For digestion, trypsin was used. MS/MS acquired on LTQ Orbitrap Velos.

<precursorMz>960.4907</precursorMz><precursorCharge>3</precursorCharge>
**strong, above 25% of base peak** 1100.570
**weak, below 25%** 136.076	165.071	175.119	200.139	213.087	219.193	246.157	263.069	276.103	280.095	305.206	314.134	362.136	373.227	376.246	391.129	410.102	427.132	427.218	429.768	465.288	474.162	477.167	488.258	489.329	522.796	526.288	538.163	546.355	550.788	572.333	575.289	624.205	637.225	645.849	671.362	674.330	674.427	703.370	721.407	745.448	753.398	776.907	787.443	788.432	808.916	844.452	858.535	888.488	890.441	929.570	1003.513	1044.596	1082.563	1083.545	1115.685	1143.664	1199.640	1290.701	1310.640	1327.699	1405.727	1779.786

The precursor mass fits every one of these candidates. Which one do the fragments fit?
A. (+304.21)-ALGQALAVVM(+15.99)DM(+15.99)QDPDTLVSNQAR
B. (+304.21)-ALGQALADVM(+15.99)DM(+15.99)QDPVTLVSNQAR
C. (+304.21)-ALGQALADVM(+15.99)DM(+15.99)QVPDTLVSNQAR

(+304.21)-ALGQALADVM(+15.99)DM(+15.99)QVPDTLVSNQAR (C).

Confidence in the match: secure
Peak labels: {"175.119": "y_1", "246.157": "y_2", "488.258": "y_4", "575.289": "y_5", "787.443": "y_7", "888.488": "y_8", "1003.513": "y_9", "1100.570": "y_10", "550.788": "y_10^2+", "1199.640": "y_11", "1327.699": "y_12", "376.246": "b_1", "489.329": "b_2", "546.355": "b_3", "745.448": "b_5", "858.535": "b_6", "929.570": "b_7", "1044.596": "b_8", "1143.664": "b_9", "1290.701": "b_10", "1405.727": "b_11", "1082.563": "y_10-H2O", "1083.545": "y_10-NH3", "213.087": "internal PD", "263.069": "internal M(+15.99)D", "276.103": "internal M(+15.99)Q", "314.134": "internal PDT", "362.136": "internal DVM(+15.99)", "391.129": "internal DM(+15.99)Q", "410.102": "internal M(+15.99)DM(+15.99)", "427.218": "internal PDTL", "477.167": "internal DVM(+15.99)D", "526.288": "internal PDTLV", "538.163": "internal M(+15.99)DM(+15.99)Q"}